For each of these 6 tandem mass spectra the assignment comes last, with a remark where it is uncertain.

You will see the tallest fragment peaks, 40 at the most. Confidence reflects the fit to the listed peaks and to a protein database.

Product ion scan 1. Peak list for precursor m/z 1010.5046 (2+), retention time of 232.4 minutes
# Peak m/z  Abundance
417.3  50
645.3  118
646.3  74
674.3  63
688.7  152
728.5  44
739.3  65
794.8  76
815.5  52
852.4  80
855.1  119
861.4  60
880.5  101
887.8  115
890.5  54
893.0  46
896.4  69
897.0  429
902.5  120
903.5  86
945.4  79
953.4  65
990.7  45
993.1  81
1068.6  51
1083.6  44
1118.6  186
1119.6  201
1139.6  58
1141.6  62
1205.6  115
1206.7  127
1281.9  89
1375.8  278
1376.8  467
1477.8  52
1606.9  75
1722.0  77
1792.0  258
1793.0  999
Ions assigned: 645.3: y6 | 815.5: y8 | 890.5: b6 | 902.5: y9 | 903.5: y9 M+1 | 1118.6: b8 | 1205.6: b9 | 1375.8: b11 | 1792.0: b15
Sequence: [TMT6plex]-VFNNDADLSGITEDAPL (prob. 90%)
Modified residues: a TMT 6/10/11-plex tag on the N-terminus | Taxon: Rattus norvegicus

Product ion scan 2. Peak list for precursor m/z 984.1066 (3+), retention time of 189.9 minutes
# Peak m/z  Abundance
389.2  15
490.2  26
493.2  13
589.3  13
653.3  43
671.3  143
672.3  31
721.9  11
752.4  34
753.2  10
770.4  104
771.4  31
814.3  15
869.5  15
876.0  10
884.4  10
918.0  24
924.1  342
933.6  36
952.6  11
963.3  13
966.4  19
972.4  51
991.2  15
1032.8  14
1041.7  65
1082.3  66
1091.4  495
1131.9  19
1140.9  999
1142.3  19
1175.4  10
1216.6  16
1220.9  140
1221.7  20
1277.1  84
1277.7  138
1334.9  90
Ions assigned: 653.3: y5-H2O | 671.3: y5 | 672.3: y5 M+1 | 752.4: y6-H2O | 753.2: y6-H2O M+1 | 770.4: y6 | 771.4: y6 M+1 | 933.6: b14²⁺ | 1041.7: b16²⁺ | 1082.3: b17-H2O²⁺ | 1091.4: b17²⁺ | 1140.9: b18²⁺ | 1220.9: b19²⁺ | 1277.1: b20²⁺ | 1334.9: b21²⁺
Sequence: [TMT6plex]-SPQPPVEEEDEHFDDTVVC[Carbamidomethyl]LDTY (prob. 90%)
Modified residues: a TMT 6/10/11-plex tag on the N-terminus and carbamidomethylation on C19 | Taxon: Rattus norvegicus

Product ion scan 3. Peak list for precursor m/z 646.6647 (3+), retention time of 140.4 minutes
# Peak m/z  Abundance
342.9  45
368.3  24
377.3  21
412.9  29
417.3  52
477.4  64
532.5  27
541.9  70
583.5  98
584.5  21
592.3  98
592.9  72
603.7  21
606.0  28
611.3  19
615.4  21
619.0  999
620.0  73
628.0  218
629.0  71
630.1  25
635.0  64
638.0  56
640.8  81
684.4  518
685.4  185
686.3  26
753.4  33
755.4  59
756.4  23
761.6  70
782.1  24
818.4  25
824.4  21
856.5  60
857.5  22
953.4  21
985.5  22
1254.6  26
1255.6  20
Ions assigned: 342.9: y6²⁺ | 377.3: b1 | 417.3: y3 | 541.9: b8²⁺ | 583.5: b9-H2O²⁺ | 592.3: b9²⁺ | 619.0: b10-H2O²⁺ | 628.0: b10²⁺ | 640.8: parent-H2O³⁺ | 684.4: y6 | 685.4: y6 M+1 | 753.4: b5 | 755.4: y7 | 756.4: y7 M+1 | 761.6: b13²⁺ | 824.4: b6 | 856.5: y8 | 857.5: y8 M+1 | 953.4: b7 | 985.5: y9 | 1254.6: b10 | 1255.6: b10 M+1
Sequence: [TMT6plex]-FAGTM[Oxidation]AEETAPAVLER (prob. 99%)
Modified residues: a TMT 6/10/11-plex tag on the N-terminus and oxidation on M5 | Taxon: Rattus norvegicus

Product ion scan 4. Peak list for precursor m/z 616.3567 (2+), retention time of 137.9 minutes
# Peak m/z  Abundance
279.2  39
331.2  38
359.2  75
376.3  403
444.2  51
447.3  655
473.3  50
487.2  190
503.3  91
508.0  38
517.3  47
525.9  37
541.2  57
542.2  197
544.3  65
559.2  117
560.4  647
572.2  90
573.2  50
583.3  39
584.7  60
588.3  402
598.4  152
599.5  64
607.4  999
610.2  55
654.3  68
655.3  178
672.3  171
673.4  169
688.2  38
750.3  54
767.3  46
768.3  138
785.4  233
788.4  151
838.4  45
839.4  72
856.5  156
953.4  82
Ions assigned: 331.2: b3 | 359.2: y1-NH3 | 376.3: y1 | 444.2: b4 | 447.3: y2 | 541.2: b5-H2O | 542.2: b5-NH3 | 559.2: b5 | 560.4: y3 | 607.4: parent-H2O²⁺ | 654.3: b6-H2O | 655.3: b6-NH3 | 672.3: b6 | 767.3: b7-H2O | 768.3: b7-NH3 | 785.4: b7 | 788.4: y5 | 838.4: b8-H2O | 839.4: b8-NH3 | 856.5: b8
Sequence: QSDLDILAK[TMT6plex] (prob. 99%)
Modified residues: a TMT 6/10/11-plex tag on K9 | Taxon: Rattus norvegicus

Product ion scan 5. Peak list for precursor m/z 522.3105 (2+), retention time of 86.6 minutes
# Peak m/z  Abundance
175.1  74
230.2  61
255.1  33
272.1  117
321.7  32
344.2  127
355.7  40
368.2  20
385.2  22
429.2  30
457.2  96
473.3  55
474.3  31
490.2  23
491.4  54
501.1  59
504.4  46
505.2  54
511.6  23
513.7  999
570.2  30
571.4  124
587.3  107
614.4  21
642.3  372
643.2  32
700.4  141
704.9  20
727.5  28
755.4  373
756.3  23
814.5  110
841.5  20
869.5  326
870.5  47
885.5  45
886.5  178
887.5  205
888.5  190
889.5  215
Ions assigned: 175.1: y1 | 272.1: y2-NH3 | 344.2: b1 | 385.2: y3-NH3 | 429.2: a2 | 457.2: b2 | 473.3: y4 | 513.7: parent-H2O²⁺ | 570.2: y5-NH3 | 571.4: b3 | 587.3: y5 | 614.4: a4 | 642.3: b4 | 643.2: b4 M+1 | 700.4: y6 | 727.5: a5 | 755.4: b5 | 756.3: b5 M+1 | 841.5: a6 | 869.5: b6 | 870.5: b6 M+1
Sequence: [TMT6plex]-NLNAINR (prob. 99%)
Modified residues: a TMT 6/10/11-plex tag on the N-terminus

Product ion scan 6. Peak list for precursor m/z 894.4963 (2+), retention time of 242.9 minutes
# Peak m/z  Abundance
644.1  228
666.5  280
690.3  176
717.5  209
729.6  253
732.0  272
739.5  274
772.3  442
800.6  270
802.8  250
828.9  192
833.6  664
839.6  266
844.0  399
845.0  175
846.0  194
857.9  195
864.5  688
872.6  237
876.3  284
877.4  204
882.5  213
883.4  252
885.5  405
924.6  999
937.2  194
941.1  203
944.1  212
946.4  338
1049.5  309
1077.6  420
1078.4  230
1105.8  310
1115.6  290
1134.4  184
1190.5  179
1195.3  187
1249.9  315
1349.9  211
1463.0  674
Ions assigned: 739.5: b5 | 864.5: y7 | 885.5: parent-H2O²⁺ | 924.6: b7 | 1049.5: y9 | 1349.9: b11 | 1463.0: b12
Sequence: [TMT6plex]-SPVLLGQPNTLIC[Carbamidomethyl]F (prob. 40%)

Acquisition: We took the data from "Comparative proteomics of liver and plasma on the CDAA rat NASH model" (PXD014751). Organism(s): Rattus norvegicus. Experimental condition: strain: Han Wistar (RjHan:WI); time: 12 weeks on diet; diet: CDAA and CSAA animals mixed in one TMT plex. The digestion used trypsin. Tandem mass spectra were obtained on Orbitrap Fusion Lumos by means of CID fragmentation. Fragment m/z values are accurate only to about 0.5.